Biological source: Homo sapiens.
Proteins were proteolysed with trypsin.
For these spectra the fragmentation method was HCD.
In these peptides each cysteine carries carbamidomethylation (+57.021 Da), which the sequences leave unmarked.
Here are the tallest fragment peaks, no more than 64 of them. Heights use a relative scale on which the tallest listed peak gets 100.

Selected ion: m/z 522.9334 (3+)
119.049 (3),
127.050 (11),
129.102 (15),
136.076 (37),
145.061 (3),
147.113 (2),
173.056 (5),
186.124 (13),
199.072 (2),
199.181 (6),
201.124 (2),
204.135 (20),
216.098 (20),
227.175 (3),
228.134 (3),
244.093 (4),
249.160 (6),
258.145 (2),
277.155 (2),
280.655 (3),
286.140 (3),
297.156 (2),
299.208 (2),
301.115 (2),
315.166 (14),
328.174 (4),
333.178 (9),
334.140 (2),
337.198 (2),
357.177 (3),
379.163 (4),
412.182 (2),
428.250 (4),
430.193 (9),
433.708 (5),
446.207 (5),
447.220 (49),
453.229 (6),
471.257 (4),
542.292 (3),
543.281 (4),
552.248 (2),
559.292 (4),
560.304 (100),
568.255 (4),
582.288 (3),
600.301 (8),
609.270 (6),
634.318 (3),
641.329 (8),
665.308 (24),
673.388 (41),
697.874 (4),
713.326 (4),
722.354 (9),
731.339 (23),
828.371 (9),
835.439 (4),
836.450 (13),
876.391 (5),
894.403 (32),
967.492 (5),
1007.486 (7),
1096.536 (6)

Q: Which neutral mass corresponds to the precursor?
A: Take the m/z, subtract 1.00728, multiply what remains by 3, and you get 1565.778 Da.

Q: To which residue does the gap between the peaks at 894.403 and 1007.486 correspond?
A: A difference of 113.083 is observed; it matches leucine or isoleucine (L/I), residue mass 113.084.

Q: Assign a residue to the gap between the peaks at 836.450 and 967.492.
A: The match is methionine (M): gap 131.042, residue mass 131.040.

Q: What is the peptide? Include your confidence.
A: GDIGKEMYIINEGK
Certainty: 0.99

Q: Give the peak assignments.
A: 129.102 is y1-H2O, 136.076 is Y immonium, 145.061 is a2, 147.113 is y1, 173.056 is b2, 186.124 is y2-H2O, 199.181 is internal-II-CO, 204.135 is y2, 216.098 is internal-NE-CO, 227.175 is internal-II, 228.134 is internal-IN, 244.093 is internal-NE, 249.160 is internal-YI-CO, 258.145 is a3, 277.155 is internal-YI, 280.655 is y5²⁺, 286.140 is b3, 299.208 is internal-IGK, 301.115 is internal-NEG, 315.166 is y3-H2O, 333.178 is y3, 337.198 is y6²⁺, 357.177 is internal-INE, 428.250 is internal-IGKE, 430.193 is y4-NH3, 446.207 is internal-GKEM, 447.220 is y4, 471.257 is b5, 542.292 is y5-H2O, 543.281 is y5-NH3, 552.248 is internal-KEMY, 560.304 is y5, 582.288 is b6-H2O, 600.301 is b6, 641.329 is y11²⁺, 673.388 is y6, 697.874 is y12²⁺, 713.326 is b7-H2O, 731.339 is b7, 836.450 is y7, 876.391 is b8-H2O, 894.403 is b8, 967.492 is y8, 1007.486 is b9, 1096.536 is y9

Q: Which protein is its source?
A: Cyclic nucleotide-gated channel alpha-3 (CNGA3, Q16281), residues 513 to 526.